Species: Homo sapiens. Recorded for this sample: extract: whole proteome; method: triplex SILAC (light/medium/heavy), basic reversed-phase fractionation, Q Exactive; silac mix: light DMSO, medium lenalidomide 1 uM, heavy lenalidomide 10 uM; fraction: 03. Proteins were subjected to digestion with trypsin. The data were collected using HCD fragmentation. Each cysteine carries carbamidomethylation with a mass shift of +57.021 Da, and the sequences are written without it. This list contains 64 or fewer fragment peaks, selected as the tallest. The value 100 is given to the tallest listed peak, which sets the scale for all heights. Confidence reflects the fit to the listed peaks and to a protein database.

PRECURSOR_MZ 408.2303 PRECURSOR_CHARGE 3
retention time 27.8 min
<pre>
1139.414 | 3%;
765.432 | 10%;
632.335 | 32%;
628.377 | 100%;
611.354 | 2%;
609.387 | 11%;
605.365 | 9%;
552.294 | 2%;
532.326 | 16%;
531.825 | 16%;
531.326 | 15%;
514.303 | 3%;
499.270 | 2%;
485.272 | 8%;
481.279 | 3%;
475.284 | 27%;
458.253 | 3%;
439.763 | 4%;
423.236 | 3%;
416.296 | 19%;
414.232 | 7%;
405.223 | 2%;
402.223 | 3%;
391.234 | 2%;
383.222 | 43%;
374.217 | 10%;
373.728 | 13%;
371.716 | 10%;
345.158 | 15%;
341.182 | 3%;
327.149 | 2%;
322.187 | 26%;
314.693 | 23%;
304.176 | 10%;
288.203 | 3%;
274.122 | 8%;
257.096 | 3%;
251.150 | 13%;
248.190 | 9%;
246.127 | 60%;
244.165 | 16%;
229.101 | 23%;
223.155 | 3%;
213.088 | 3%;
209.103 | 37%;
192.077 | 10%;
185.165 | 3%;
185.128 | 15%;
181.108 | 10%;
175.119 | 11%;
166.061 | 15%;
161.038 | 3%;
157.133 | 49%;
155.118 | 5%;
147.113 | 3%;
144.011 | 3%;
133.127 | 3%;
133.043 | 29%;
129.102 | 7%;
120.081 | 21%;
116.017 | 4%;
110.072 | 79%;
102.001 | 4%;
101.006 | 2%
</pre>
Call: CLAIHPDKIR - 99%
Molecular formula: C53H91N17O14S; Calculated mass: 1221.6652 Da; Precursor error: +3.2 ppm; Species: Homo sapiens; Measured neutral mass: 1221.669 Da; Order not fixed by the main ion series: none
Annotation: {"110.072": "imm H", "133.043": "a1", "157.133": "LA-CO internal", "175.119": "y1", "185.128": "LA internal", "213.088": "PD internal", "223.155": "IH-CO internal", "246.127": "a2", "251.150": "IH internal", "274.122": "b2", "288.203": "y2", "314.693": "y5++", "322.187": "AIH internal", "327.149": "b3-H2O", "341.182": "PDK internal", "345.158": "b3", "374.217": "y6-H2O++", "383.222": "y6++", "402.223": "precursor-H2O+++", "416.296": "y3", "439.763": "y7++", "475.284": "y8++", "514.303": "y4-NH3", "531.326": "y4", "531.825": "y9++", "532.326": "y9++ 13C", "611.354": "y5-NH3", "628.377": "y5", "765.432": "y6"}